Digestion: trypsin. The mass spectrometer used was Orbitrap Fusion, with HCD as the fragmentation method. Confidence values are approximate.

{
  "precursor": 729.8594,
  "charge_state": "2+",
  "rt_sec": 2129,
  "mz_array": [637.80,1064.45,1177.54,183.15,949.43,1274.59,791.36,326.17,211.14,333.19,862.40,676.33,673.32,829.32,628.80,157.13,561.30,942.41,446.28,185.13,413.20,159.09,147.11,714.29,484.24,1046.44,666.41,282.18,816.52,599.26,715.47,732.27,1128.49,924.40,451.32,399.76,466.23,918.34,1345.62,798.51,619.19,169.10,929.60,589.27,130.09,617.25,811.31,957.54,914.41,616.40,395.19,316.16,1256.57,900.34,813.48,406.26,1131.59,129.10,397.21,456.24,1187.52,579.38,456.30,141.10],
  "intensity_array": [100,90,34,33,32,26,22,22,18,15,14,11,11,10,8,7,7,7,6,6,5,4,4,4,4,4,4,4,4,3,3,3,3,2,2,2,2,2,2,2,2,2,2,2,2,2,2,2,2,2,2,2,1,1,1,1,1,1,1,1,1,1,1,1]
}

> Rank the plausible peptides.
IAPLDSAN(+0.98)DDIWK
Assignment confidence: 99%

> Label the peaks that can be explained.
y1-H2O (129.10); y1-NH3 (130.09); int(AP-CO) (141.10); y1 (147.11); a2 (157.13); imm(W) (159.09); int(AP) (169.10); int(PL-CO) (183.15); b2 (185.13); int(PL) (211.14); b3 (282.18); y2-NH3 (316.16); int(PLD) (326.17); y2 (333.19); int(APLD) (397.21); int(PLDS) (413.20); y3 (446.28); int(PLDSA) (484.24); y4 (561.30); y10^2 (589.27); y11-H2O^2 (628.80); y11^2 (637.80); y12^2 (673.32); y5 (676.33); y6 (791.36); y7 (862.40); y8 (949.43); y9-H2O (1046.44); y9 (1064.45); y10 (1177.54); y11 (1274.59); y12 (1345.62)